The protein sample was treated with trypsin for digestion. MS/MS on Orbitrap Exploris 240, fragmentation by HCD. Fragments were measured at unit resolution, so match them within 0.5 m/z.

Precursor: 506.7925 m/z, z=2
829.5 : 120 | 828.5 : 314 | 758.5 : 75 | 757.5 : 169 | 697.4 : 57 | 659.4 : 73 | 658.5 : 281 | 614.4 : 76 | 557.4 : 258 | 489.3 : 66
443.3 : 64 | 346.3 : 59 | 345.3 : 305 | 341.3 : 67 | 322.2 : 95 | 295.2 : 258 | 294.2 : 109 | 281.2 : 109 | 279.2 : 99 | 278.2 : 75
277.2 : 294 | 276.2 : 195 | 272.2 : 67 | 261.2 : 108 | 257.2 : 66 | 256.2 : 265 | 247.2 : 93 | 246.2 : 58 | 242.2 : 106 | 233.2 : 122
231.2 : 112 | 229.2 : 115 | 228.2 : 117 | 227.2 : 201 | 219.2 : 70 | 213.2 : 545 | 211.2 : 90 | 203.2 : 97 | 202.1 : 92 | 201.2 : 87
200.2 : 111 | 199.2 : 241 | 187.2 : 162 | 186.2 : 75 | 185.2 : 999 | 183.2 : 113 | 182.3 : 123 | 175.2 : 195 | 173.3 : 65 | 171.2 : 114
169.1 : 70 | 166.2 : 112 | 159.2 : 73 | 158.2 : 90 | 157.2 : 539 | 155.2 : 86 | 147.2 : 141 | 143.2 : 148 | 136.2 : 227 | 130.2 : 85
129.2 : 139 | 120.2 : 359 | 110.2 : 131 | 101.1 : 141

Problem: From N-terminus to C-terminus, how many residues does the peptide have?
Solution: Length: 10 residues.

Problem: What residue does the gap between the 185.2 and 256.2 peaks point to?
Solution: Measured gap 71.0 versus residue mass 71.0: a match to alanine (A).

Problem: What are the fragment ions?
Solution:
157.2 → a(2)
175.2 → y(1)
185.2 → b(2)
256.2 → b(3)
279.2 → y(5)++
345.3 → y(3)
443.3 → y(4)-NH3
557.4 → y(5)
658.5 → y(6)
659.4 → y(6) isotope
697.4 → a(8)
757.5 → y(7)
758.5 → y(7) isotope
828.5 → y(8)
829.5 → y(8) isotope

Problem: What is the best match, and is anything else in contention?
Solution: ALAVTPDGLR - very strong, 99%

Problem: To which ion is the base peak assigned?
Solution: m/z: 185.2 | Ion: b(2) | Description: the first 2 residues (AL), charge 1+

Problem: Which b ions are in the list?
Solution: b2 and b3.

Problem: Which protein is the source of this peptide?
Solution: ATP-dependent RNA helicase (408794, A0A7M7R4Q3), residues 100 to 109.